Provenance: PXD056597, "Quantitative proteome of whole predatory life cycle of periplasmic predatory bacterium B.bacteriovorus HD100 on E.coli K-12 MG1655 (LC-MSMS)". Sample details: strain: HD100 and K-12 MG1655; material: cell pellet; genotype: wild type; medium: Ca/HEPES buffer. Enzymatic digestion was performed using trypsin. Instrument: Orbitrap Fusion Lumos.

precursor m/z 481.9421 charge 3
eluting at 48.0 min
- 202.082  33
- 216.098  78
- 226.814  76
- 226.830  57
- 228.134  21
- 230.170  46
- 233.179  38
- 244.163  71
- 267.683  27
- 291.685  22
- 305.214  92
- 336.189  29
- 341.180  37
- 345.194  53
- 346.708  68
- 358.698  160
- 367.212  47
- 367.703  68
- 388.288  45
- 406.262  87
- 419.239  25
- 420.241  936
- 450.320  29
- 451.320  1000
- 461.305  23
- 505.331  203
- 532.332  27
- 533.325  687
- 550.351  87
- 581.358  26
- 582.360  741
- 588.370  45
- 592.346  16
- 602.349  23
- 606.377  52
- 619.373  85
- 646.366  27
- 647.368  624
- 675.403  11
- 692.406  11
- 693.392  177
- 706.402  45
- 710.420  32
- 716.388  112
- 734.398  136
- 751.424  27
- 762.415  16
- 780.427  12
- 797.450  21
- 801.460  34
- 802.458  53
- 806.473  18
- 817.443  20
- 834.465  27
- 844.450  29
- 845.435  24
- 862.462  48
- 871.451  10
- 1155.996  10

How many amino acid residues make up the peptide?
7 amino acid residues.

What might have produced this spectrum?
[+304.2071]-DLNSQMK[+304.2071] (very strong, 99%)

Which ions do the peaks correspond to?
451.320 y1+ +K[+304.2071] | 582.360 y2+ +M | 291.685 y2++ | 710.420 y3+ +Q | 797.450 y4+ +S | 420.241 b1+ +[+304.2071]-D | 533.325 b2+ +L | 647.368 b3+ +N | 734.398 b4+ +S | 862.462 b5+ +Q | 692.406 y3-H2O+ | 693.392 y3-NH3+ | 780.427 y4-NH3+ | 716.388 b4-H2O+ | 844.450 b5-H2O+ | 845.435 b5-NH3+ | 505.331 a2+ | 619.373 a3+ | 706.402 a4+ | 834.465 a5+ | 202.082 int(NS) | 216.098 int(SQ) | 228.134 int(LN) | 305.214 intact tag

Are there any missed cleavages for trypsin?
Missed sites: 0.

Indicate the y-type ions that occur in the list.
y1, y2, y3 and y4.

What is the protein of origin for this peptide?
ATP synthase subunit b (atpF, Q6MGM2), residues 73 to 79.

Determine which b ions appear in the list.
b1, b2, b3, b4 and b5.